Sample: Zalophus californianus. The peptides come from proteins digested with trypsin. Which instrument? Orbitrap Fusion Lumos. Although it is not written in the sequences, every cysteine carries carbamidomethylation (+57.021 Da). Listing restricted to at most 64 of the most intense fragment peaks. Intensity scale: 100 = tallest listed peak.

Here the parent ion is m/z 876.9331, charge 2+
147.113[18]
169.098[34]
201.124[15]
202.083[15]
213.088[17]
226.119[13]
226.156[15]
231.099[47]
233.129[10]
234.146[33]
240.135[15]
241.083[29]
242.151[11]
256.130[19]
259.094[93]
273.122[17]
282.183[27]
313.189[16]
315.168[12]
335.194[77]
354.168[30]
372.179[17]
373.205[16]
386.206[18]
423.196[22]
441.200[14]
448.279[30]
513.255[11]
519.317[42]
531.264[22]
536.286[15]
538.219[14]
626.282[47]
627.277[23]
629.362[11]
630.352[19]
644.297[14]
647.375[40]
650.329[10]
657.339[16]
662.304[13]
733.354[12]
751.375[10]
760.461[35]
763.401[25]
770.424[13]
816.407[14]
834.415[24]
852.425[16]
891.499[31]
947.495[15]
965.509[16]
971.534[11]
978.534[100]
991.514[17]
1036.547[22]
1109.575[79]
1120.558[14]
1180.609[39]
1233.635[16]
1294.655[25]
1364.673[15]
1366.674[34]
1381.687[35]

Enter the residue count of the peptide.
Residues: 16.

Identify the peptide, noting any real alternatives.
EELSNAMSMIQAITSK, 99%

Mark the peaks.
y1 147.113, y2 234.146, y3 335.194, y4 448.279, y5 519.317, y6 647.375, y7 760.461, y8 891.499, y9 978.534, y10 1109.575, y11 1180.609, y12 1294.655, y13 1381.687, b2 259.094, b3 372.179, b6 644.297, y6-H2O 629.362, y6-NH3 630.352, y13-NH3 1364.673, b2-H2O 241.083, b3-H2O 354.168, b4-H2O 441.200, b6-H2O 626.282, a2 231.099, int(LS) 201.124, int(SN) 202.083, int(IQ) 242.151, int(SNA) 273.122, int(IQA) 313.189, int(LSN) 315.168, int(LSNA) 386.206

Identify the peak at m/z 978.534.
The annotation at m/z 978.534 is y9, which stands for the last 9 residues (SMIQAITSK), charge 1+.